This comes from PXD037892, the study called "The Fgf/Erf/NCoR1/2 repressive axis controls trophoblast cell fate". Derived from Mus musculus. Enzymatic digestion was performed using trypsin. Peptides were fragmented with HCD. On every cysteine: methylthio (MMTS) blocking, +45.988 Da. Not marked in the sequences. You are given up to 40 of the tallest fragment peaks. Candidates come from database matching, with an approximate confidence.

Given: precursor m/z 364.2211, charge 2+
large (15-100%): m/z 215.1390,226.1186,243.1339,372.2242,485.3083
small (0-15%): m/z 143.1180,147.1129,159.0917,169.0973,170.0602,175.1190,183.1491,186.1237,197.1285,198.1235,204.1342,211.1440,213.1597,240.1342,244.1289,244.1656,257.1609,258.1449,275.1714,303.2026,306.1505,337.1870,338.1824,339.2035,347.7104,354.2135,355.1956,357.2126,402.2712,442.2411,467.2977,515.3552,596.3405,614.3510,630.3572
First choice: LEPAGLK (fair, 75%)
Precursor neutral mass: 726.428 Da
Fragment assignments:
  147.1129 y1
  215.1390 a2
  226.1186 int. PAG
  243.1339 b2
  339.2035 int. PAGL
  485.3083 y5
  596.3405 y6-H2O
  614.3510 y6